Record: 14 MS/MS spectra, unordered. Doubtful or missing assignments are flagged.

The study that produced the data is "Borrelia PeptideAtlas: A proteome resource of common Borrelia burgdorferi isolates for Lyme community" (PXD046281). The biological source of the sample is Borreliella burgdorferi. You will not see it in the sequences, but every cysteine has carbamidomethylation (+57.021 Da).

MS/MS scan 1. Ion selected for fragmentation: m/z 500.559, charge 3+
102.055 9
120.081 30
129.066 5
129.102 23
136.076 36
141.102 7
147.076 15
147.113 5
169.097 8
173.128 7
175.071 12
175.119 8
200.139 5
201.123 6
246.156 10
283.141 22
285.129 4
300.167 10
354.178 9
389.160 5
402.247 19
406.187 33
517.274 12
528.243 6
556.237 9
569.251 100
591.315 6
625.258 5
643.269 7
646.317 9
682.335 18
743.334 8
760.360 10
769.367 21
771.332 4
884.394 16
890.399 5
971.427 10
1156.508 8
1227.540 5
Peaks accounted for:
- 136.08: immonium Y
- 141.10: int(PA-CO)
- 147.08: a2
- 169.10: int(PA)
- 173.13: int(SL-CO)
- 175.07: b2
- 175.12: y1
- 201.12: int(SL)
- 246.16: y2
- 283.14: int(PAN)
- 285.13: y4 2+
- 354.18: int(PANA)
- 389.16: y3-NH3
- 406.19: y3
- 528.24: b6
- 556.24: int(PANASD)
- 569.25: y4
- 682.34: y5
- 769.37: y6
- 884.39: y7
- 971.43: y8
- 1156.51: y10
- 1227.54: y11
Match: SSPANASDSLYCAR selected as M+1
Reliability: 99%
Chemical formula: C60H95N19O24S | Share of listed intensity explained: 68% | Bond coverage: 11 of 13 | Observed mass: 1498.655 Da (M+1 peak)

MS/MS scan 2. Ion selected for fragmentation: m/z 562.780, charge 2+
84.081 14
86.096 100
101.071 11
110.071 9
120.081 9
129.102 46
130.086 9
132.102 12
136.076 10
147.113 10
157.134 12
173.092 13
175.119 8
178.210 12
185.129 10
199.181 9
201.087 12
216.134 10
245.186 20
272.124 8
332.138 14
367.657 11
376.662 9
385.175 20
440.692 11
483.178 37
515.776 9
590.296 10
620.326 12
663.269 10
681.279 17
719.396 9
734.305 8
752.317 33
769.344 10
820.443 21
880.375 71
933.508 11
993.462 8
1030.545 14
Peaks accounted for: no assignments
Match: unassigned
Observed mass: 1123.545 Da

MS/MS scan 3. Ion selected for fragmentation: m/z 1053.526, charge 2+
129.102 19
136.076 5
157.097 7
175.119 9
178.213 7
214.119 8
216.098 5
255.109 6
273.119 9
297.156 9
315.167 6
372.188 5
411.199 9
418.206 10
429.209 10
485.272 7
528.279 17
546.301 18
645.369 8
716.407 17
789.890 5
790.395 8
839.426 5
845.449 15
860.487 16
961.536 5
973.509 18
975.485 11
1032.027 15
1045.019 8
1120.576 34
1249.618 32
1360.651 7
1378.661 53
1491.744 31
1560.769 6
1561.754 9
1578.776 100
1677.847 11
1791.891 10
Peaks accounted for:
- 175.12: y1
- 214.12: int(NV)
- 216.10: int(TN)
- 255.11: int(GTN-H2O)
- 273.12: int(GTN)
- 297.16: int(TNV-H2O)
- 315.17: int(TNV)
- 372.19: int(KNE)
- 418.21: y3
- 546.30: y4
- 645.37: y5
- 716.41: y6
- 789.89: y13 2+
- 790.40: y13 2+ isotope
- 839.43: y14 2+
- 845.45: y7
- 973.51: y8
- 975.49: y17 2+
- 1120.58: y9
- 1249.62: y10
- 1360.65: y11-H2O
- 1378.66: y11
- 1491.74: y12
- 1560.77: y13-H2O
- 1561.75: y13-NH3
- 1578.78: y13
- 1677.85: y14
- 1791.89: y15
Match: [Acetyl]-IGTNVSLEEFQEAVKNER selected as M+1
Reliability: 50%
Alternative assignments: [Acetyl]-IGTN[Deamidated]VSLEEFQEAVKNER (50%)
Observed mass: 2105.037 Da (M+1 peak)

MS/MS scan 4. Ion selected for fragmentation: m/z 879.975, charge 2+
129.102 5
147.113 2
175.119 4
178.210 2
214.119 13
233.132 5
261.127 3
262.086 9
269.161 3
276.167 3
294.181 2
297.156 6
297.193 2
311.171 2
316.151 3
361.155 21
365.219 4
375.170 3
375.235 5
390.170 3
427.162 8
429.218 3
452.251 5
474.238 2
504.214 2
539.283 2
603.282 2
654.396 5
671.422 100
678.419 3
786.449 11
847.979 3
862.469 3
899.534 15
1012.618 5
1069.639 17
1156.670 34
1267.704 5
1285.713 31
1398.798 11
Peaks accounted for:
- 175.12: y1
- 214.12: b2
- 233.13: int(M[Oxidation]I-CO)
- 261.13: int(M[Oxidation]I)
- 262.09: int(NM[Oxidation])
- 276.17: y2
- 297.16: b3-CH4SO
- 297.19: int(PAK)
- 361.16: b3
- 375.17: int(NM[Oxidation]I)
- 375.24: y3
- 390.17: int(M[Oxidation]IE)
- 474.24: b4
- 504.21: int(NM[Oxidation]IE)
- 539.28: b5-CH4SO
- 603.28: b5
- 654.40: y6-NH3
- 671.42: y6
- 786.45: y7
- 847.98: prec-CH4SO 2+
- 899.53: y8
- 1012.62: y9
- 1069.64: y10
- 1156.67: y11
- 1267.70: y12-H2O
- 1285.71: y12
- 1398.80: y13
Match: VNM[Oxidation]IESGIIDPAKVTR
Reliability: 99%
Chemical formula: C75H131N21O25S | Share of listed intensity explained: 88% | Bond coverage: 12 of 15 | Observed mass: 1757.935 Da

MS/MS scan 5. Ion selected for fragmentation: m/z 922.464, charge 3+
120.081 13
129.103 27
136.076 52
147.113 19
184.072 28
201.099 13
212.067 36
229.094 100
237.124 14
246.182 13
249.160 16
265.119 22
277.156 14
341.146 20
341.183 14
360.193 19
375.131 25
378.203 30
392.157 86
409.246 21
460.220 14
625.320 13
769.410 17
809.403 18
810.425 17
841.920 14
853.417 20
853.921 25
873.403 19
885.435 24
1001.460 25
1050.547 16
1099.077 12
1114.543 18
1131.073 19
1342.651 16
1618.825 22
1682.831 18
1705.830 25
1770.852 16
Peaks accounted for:
- 129.10: y1-H2O
- 136.08: immonium Y
- 147.11: y1
- 201.10: a2
- 212.07: b2-NH3
- 229.09: b2
- 237.12: int(TY-CO)
- 246.18: y2
- 249.16: int(YL-CO)
- 265.12: int(TY)
- 277.16: int(YL)
- 341.18: int(PDK)
- 360.19: int(YLT-H2O)
- 375.13: b3-NH3
- 378.20: int(YLT)
- 392.16: b3
- 409.25: y3
- 625.32: y5
- 809.40: y7-CH4SO
- 841.92: y14 2+
- 873.40: y7
- 885.44: y15 2+
- 1001.46: y8
- 1050.55: y9-CH4SO
- 1114.54: y9
- 1342.65: y11
- 1618.83: y14-CH4SO
- 1682.83: y14
Match: NNYLTYIISPDKDLLQTM[Oxidation]SEYVK selected as M+1
Reliability: 99%
Chemical formula: C124H194N28O41S | Share of listed intensity explained: 76% | Bond coverage: 12 of 22 | Observed mass: 2764.370 Da (M+1 peak)

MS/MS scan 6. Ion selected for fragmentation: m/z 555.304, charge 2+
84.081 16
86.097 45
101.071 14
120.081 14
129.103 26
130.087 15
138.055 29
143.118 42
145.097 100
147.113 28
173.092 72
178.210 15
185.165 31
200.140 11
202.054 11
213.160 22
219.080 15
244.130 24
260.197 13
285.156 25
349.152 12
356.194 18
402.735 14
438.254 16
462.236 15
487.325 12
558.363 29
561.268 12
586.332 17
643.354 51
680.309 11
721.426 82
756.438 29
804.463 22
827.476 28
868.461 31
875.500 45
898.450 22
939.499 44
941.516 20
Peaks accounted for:
- 84.08: immonium K-NH3
- 86.10: immonium L/I
- 129.10: y1-H2O
- 130.09: y1-NH3
- 143.12: a1
- 147.11: y1
- 260.20: y2
- 285.16: b2
- 939.50: y8
Match: [Acetyl]-KNVVS[Phospho]SILK
Reliability: 70%
Alternative assignments: [Acetyl]-KNVVSS[Phospho]ILK (30%)
Observed mass: 1108.593 Da

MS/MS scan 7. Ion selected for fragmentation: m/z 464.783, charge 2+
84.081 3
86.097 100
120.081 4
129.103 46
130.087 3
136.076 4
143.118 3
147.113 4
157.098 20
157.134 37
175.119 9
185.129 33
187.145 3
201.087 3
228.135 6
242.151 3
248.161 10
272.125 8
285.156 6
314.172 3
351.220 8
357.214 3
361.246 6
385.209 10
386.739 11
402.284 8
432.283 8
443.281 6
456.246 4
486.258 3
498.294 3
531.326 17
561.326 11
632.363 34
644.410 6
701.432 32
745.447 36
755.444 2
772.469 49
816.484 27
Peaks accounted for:
- 84.08: immonium K-NH3
- 86.10: immonium L/I
- 175.12: y1
- 242.15: int(AGL)
- 351.22: y6 2+
- 357.21: int(EVK)
- 386.74: y7 2+
- 402.28: y3
- 531.33: y4
- 644.41: y5
- 701.43: y6
- 755.44: y7-NH3
- 772.47: y7
Match: [Acetyl]-IAGLEVKR selected as M+1
Reliability: 90%
Chemical formula: C41H74N12O12 | Share of listed intensity explained: 43% | Bond coverage: 6 of 7 | Observed mass: 927.551 Da (M+1 peak)

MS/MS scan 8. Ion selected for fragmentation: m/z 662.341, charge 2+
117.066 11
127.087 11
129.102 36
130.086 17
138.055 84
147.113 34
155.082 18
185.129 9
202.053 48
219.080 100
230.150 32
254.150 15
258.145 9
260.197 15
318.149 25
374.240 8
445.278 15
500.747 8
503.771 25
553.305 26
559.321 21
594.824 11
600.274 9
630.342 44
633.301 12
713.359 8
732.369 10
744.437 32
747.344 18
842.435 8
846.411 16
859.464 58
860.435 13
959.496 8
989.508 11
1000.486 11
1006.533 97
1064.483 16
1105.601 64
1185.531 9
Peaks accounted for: no assignments
Match: unassigned
Observed mass: 1322.667 Da

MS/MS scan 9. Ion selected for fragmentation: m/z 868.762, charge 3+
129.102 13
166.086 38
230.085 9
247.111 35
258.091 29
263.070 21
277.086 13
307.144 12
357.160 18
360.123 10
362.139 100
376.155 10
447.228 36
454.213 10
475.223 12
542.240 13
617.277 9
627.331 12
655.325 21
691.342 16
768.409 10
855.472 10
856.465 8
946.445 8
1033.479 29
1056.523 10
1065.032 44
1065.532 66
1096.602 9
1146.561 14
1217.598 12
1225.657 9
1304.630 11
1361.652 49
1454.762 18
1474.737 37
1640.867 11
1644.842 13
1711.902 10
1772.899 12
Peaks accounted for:
- 129.10: y1-H2O
- 247.11: b2
- 258.09: int(PC)
- 263.07: int(M[Oxidation]D)
- 307.14: y2
- 357.16: int(PCV)
- 362.14: b3
- 376.16: int(M[Oxidation]DI)
- 447.23: a4
- 454.21: y3
- 475.22: b4
- 542.24: int(PCVGAG)
- 617.28: y4
- 946.45: y7
- 1033.48: y8
- 1056.52: y20-NH3 2+
- 1065.03: y20 2+
- 1065.53: b11-CH4SO
- 1146.56: y9
- 1217.60: y10
- 1304.63: y11
- 1361.65: y12
- 1474.74: y13
- 1644.84: y15
- 1772.90: y17
Match: VM[Oxidation]DIPCVGAGIIGSAISSNKYFCK selected as M+1
Reliability: 99%
Chemical formula: C113H183N29O35S3 | Share of listed intensity explained: 75% | Bond coverage: 15 of 23 | Observed mass: 2603.264 Da (M+1 peak)

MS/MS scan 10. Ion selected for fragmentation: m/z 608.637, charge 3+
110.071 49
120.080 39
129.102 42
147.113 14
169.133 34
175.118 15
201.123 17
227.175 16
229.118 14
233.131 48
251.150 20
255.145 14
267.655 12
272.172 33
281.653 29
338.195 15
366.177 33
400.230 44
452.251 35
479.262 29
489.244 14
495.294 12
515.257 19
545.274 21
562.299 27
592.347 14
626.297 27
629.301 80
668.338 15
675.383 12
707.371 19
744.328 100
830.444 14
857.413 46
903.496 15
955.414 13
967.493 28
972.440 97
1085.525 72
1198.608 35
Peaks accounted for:
- 110.07: immonium H
- 175.12: y1
- 201.12: int(ID-CO)
- 227.18: int(LL)
- 229.12: int(ID)
- 233.13: a2
- 251.15: int(IH)
- 255.15: y2-NH3
- 272.17: y2
- 366.18: int(DIH)
- 400.23: y3
- 479.26: int(IDIH)
- 489.24: b4
- 515.26: y4
- 562.30: b5-CH4SO
- 626.30: b5
- 629.30: y5
- 668.34: y11 2+
- 675.38: b6-CH4SO
- 744.33: y6
- 857.41: y7
- 903.50: b8-CH4SO
- 955.41: y8-NH3
- 967.49: b8
- 972.44: y8
- 1085.53: y9
- 1198.61: y10
Match: M[Oxidation]IDIHLLDIDNDQPR
Reliability: 99%
Chemical formula: C77H126N22O27S | Share of listed intensity explained: 76% | Bond coverage: 11 of 14 | Observed mass: 1822.889 Da

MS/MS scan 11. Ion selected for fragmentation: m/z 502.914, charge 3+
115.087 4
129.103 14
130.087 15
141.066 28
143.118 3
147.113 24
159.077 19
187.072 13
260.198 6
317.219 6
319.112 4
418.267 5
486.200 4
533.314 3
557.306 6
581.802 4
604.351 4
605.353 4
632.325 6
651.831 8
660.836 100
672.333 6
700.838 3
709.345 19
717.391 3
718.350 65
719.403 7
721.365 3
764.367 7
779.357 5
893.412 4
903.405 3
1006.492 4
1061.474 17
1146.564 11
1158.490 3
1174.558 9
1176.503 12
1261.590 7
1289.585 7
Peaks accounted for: no assignments
Match: not identified
Observed mass: 1505.720 Da

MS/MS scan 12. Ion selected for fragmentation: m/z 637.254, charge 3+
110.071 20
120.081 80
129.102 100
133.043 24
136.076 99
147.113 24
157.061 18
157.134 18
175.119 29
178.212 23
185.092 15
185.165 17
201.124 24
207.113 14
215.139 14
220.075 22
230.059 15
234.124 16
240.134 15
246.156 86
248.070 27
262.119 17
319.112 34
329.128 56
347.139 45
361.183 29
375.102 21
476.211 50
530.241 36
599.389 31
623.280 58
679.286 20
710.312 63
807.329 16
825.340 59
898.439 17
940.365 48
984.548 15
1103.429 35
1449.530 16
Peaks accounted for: no assignments
Match: not identified
Observed mass: 1908.740 Da

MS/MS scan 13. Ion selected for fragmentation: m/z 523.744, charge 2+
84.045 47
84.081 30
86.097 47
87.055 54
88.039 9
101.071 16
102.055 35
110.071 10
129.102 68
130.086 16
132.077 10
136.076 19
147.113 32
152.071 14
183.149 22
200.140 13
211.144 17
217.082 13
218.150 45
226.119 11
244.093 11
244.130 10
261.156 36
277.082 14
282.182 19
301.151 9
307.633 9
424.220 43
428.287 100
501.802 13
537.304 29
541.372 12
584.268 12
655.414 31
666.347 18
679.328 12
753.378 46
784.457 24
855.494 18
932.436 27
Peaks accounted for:
- 84.05: immonium E-H2O
- 84.08: immonium K-NH3
- 86.10: immonium L/I
- 87.06: a1
- 102.06: immonium E
- 129.10: y1-H2O
- 130.09: y1-NH3
- 147.11: y1
- 244.09: b2
- 282.18: int(PAI)
- 428.29: y4
- 932.44: y8
Match: NEMEN[Deamidated]PAIK
Reliability: 90%
Alternative assignments: N[Deamidated]EMENPAIK (5%)
Chemical formula: C43H71N11O17S | Share of listed intensity explained: 48% | Bond coverage: 4 of 8 | Observed mass: 1045.473 Da

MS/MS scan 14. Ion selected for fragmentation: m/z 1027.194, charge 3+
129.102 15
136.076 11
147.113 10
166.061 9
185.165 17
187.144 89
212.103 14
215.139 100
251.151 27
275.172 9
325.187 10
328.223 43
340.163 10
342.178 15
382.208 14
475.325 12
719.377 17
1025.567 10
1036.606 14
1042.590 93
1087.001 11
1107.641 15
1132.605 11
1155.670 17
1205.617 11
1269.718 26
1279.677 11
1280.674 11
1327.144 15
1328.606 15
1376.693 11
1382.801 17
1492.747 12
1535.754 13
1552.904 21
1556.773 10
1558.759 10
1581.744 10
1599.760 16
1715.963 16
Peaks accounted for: no assignments
Match: none found
Observed mass: 3078.560 Da